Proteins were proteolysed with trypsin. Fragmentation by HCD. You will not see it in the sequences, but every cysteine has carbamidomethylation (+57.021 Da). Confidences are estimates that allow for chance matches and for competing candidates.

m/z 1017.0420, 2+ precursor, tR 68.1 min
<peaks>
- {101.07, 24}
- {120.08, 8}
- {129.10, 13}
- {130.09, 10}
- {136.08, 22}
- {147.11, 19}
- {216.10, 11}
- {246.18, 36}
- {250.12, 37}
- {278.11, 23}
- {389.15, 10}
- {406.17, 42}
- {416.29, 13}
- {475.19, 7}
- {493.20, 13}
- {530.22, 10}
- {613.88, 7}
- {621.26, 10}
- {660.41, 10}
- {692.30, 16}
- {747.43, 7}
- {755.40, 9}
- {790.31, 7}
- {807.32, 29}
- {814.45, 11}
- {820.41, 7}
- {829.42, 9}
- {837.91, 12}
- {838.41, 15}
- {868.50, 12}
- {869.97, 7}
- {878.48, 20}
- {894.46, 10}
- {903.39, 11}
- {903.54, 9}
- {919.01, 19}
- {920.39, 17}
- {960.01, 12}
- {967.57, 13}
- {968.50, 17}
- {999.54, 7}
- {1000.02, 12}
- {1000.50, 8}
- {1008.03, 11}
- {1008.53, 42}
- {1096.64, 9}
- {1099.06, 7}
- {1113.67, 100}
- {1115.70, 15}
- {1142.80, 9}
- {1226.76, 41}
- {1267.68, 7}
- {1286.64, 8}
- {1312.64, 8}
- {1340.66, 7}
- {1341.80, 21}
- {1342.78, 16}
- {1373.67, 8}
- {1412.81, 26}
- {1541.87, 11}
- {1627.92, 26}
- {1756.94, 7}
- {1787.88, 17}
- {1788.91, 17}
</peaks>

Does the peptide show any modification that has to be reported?
None.

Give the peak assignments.
101.07 [imm(Q)] | 120.08 [imm(F)] | 129.10 [y_1-H2O] | 130.09 [y_1-NH3] | 136.08 [imm(Y)] | 147.11 [y_1] | 216.10 [internal QS] | 246.18 [y_2] | 250.12 [a_2] | 278.11 [b_2] | 389.15 [b_3-NH3] | 406.17 [b_3] | 416.29 [y_4] | 475.19 [b_4-H2O] | 493.20 [b_4] | 613.88 [y_11++] | 621.26 [b_5] | 660.41 [y_6] | 692.30 [b_6] | 747.43 [y_7] | 790.31 [b_7-NH3] | 807.32 [b_7] | 814.45 [y_15++] | 837.91 [b_15++] | 838.41 [b_15++ 13C] | 869.97 [y_16-NH3++] | 878.48 [y_16++] | 894.46 [b_16++] | 903.39 [b_8-NH3] | 903.54 [y_8] | 960.01 [y_17++] | 1008.03 [p-H2O++] | 1008.53 [p-NH3++] | 1096.64 [y_10-NH3] | 1113.67 [y_10] | 1226.76 [y_11] | 1286.64 [b_11] | 1341.80 [y_12] | 1373.67 [b_12] | 1412.81 [y_13] | 1627.92 [y_15] | 1787.88 [b_16]

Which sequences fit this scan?
1. NYQSQADIPIRSPFGIVK: 99%

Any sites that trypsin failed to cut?
1: after R11.

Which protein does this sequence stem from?
Zinc finger protein 638 (ZNF638, Q14966), residues 372 to 389.